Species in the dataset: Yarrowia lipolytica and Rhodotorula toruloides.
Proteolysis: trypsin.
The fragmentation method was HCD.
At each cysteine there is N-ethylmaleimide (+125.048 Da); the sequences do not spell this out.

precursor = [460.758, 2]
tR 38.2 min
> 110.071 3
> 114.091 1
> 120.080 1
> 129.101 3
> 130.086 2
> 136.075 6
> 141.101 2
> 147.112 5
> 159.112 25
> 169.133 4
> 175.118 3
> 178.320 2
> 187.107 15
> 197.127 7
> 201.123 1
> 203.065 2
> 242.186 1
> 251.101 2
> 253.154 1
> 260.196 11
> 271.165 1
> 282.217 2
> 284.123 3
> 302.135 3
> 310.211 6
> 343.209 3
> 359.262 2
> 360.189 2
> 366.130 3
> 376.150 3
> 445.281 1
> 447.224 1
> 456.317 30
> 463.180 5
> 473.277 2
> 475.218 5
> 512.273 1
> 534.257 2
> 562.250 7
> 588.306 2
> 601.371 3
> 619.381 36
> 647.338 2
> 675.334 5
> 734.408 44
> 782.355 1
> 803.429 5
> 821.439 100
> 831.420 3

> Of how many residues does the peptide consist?
The peptide has 8 residues.

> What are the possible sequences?
VSDYPVIK
Confidence in the match: confident

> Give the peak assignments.
129.101 y1-H2O, 130.086 y1-NH3, 136.075 Y immonium, 147.112 y1, 159.112 a2, 169.133 int PV-CO, 187.107 b2, 197.127 int PV, 203.065 int SD, 242.186 y2-H2O, 260.196 y2, 284.123 b3-H2O, 302.135 b3, 310.211 int PVI, 359.262 y3, 360.189 int YPV, 366.130 int SDY, 376.150 int DYP, 456.317 y4, 463.180 int SDYP, 473.277 int YPVI, 475.218 int DYPV, 534.257 a5, 562.250 b5, 619.381 y5, 734.408 y6, 803.429 y7-H2O, 821.439 y7

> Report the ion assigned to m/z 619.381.
That's y5 at m/z 619.381, in other words the last 5 residues (YPVIK), charge 1+.

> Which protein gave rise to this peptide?
RRM domain-containing protein (FGENESH: predicted gene_9.90, A0A0K3CIX2, Rhodotorula toruloides), residues 567 to 574 (other genes whose proteins hold it: 1).

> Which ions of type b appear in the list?
b2, b3 and b5.